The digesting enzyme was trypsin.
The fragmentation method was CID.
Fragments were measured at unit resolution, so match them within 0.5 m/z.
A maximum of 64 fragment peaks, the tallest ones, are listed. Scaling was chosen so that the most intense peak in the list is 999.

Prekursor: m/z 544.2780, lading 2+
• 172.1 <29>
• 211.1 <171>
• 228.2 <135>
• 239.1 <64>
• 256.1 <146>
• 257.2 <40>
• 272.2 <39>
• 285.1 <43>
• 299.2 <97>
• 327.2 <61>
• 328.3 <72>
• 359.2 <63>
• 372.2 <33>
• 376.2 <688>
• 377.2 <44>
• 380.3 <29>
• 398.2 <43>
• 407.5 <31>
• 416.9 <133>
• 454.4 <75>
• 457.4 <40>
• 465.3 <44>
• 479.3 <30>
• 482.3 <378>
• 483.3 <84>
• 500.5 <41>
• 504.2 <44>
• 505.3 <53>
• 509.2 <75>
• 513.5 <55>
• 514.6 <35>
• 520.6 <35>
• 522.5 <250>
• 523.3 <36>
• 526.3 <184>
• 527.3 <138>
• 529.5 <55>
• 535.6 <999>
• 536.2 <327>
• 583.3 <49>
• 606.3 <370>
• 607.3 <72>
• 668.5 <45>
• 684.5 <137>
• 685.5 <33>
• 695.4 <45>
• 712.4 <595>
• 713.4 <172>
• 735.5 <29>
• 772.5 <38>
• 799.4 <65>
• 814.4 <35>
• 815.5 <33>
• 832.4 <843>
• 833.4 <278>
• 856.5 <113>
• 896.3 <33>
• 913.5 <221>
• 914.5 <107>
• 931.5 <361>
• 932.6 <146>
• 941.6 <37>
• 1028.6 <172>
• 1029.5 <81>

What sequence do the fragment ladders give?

Precursor m/z = 544.2780, charge = 2+, neutral mass = 1086.541 Da.

Starting from water plus a proton (19.018), the y series reads from the C-terminus:
y 376.2: +357.2 = an unresolved gap
y 505.3: +129.1 = E
y 606.3: +101.0 = T
y 832.4: +226.1 = maybe E + P, or L/I + L/I; order not shown
y 931.5: +99.1 = V
Final y -> MH+: 156.0 = R

b fragments, read from the N-terminus, starting with one proton (1.007):
b2 256.1: +255.1 = maybe R + V; order not shown
b4 482.3: +226.2 = maybe E + P, or L/I + L/I; order not shown
b5 583.3: +101.0 = T
b6 712.4: +129.1 = E
b7 799.4: +87.0 = S
b8 856.5: +57.1 = G
b9 913.5: +57.0 = G
Whole peptide (MH+, less water) minus the last b ion: 156.0 = R

Reading, N- to C-terminus: RV[226.2 Da]TESGGR (unresolved stretches are given as masses).

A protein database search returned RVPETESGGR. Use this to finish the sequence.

226.2 = PE (calculated 226.095)
The whole peptide comes to 1086.542 Da, against 1086.541 measured.

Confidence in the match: 99%
Labelled peaks:
precursor-H2O(2+) 535.6
y8 832.4
y4 376.2
b6 712.4
b4 482.3
y6 606.3
y9 931.5
precursor-NH3(2+) 536.2
y8 13C 833.4
b9 913.5
b6 13C 713.4
y9 13C 932.6
b2 256.1
a2 228.2
y8(2+) 416.9
b8 856.5
b4 13C 483.3
y6 13C 607.3
b7 799.4
b2-NH3 239.1
y5 505.3
b5 583.3
b6-NH3 695.4
y4 13C 377.2
b4-NH3 465.3
y3-NH3 272.2
y8-H2O 814.4
b9-NH3 896.3